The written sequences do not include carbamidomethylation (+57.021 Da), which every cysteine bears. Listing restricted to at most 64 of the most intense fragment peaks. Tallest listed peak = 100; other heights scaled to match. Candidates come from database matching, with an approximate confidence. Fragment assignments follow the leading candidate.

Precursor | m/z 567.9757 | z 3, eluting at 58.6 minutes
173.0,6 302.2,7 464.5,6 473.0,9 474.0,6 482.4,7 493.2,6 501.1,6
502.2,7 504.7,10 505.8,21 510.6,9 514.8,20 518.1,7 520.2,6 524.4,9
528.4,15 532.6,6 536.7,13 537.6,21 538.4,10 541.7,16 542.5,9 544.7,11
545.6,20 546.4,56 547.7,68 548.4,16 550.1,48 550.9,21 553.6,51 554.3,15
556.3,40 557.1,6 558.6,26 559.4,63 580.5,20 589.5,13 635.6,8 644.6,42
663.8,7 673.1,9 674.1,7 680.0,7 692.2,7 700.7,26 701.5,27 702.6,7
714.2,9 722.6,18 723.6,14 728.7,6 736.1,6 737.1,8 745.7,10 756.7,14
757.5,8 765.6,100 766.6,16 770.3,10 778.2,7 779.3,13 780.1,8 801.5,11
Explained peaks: y4 502.2, y5 589.5, y10 2+ 580.5, y11 2+ 644.6, y13 2+ 765.6, b1 173.0, b2 302.2, b6 770.3, b9-H2O 2+ 548.4
Leading candidate: (carb)-EELQARETLSNLKK
P(correct): 80%
Runners-up: nothing close
Neutral mass: 1700.905 Da

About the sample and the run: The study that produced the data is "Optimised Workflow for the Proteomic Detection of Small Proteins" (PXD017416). The sample material stems from Bacillus subtilis subsp. subtilis str. 168. The digesting enzyme was trypsin. Fragmentation method: CID. Fragment m/z values are accurate only to about 0.5.